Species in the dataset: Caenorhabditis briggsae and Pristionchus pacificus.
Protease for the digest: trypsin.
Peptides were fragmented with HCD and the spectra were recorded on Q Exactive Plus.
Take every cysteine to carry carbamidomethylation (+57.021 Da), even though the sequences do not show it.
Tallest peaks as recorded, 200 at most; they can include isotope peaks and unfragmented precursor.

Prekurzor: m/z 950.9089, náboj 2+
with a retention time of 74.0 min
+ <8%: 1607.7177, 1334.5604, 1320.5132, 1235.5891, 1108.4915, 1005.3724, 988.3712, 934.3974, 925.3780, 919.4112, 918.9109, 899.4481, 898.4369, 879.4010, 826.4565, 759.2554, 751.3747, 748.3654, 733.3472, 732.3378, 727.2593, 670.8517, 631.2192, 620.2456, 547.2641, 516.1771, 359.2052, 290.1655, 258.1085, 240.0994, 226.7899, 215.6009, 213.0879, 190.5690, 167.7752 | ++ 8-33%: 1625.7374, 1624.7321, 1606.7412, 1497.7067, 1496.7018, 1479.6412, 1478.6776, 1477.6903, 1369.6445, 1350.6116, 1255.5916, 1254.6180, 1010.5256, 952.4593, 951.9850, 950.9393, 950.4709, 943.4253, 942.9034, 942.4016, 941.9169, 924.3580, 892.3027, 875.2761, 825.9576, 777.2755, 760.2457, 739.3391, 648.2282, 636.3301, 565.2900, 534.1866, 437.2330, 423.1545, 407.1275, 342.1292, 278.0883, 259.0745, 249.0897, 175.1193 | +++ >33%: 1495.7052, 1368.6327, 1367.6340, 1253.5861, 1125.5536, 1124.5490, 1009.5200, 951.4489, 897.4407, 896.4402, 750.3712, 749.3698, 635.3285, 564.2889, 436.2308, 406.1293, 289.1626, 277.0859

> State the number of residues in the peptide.
It has 15 residues.

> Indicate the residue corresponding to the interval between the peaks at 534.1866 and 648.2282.
The two peaks differ by 114.0416; this matches asparagine (N), residue mass 114.0429.

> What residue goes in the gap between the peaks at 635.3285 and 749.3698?
Difference 114.0413, in line with asparagine (N) (residue mass 114.0429).

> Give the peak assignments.
y(1) 175.1193
b(2)-CH4SO 213.0879
int(EQ-H2O) 240.0994
a(2) 249.0897
int(EQ) 258.1085
b(2)-H2O 259.0745
b(2) 277.0859
b(2) iso1 278.0883
y(2) 289.1626
y(2) iso1 290.1655
b(3)-CH4SO 342.1292
b(3) 406.1293
y(3) 436.2308
y(3) iso1 437.2330
b(4)-H2O 516.1771
b(4) 534.1866
y(4)-NH3 547.2641
y(4) 564.2889
y(4) iso1 565.2900
y(5) 635.3285
y(5) iso1 636.3301
b(5) 648.2282
y(6)-NH3 732.3378
y(12)-H2O(2+) 739.3391
y(6) 749.3698
y(6) iso1 750.3712
y(6) iso2 751.3747
b(6)-H2O 759.2554
b(6)-NH3 760.2457
b(6) 777.2755
b(7)-NH3 875.2761
y(7)-NH3 879.4010
b(7) 892.3027
y(7) 896.4402
y(7) iso1 897.4407
y(7) iso2 898.4369
y(7) iso3 899.4481
precursor-CH4SO(2+) 918.9109
precursor-CH4SO(2+) iso1 919.4112
precursor-H2O(2+) 941.9169
precursor-NH3(2+) 942.4016
precursor-NH3(2+) iso1 942.9034
b(8)-NH3 988.3712
b(8) 1005.3724
y(8) 1009.5200
y(8) iso1 1010.5256
y(9) 1124.5490
y(9) iso1 1125.5536
y(10)-H2O 1235.5891
y(10) 1253.5861
b(11)-NH3 1320.5132
y(11)-NH3 1350.6116
y(11) 1367.6340
y(11) iso1 1368.6327
y(11) iso2 1369.6445
y(12)-H2O 1477.6903
y(12)-NH3 1478.6776
y(12) 1495.7052
y(12) iso1 1496.7018
y(12) iso2 1497.7067
y(13)-H2O 1606.7412
y(13)-NH3 1607.7177
y(13) 1624.7321
y(13) iso1 1625.7374

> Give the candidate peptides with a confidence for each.
#1 M(+15.99)EEQNEDLFNAQFNR [99%]

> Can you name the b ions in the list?
b2, b3, b4, b5, b6, b7 and b8.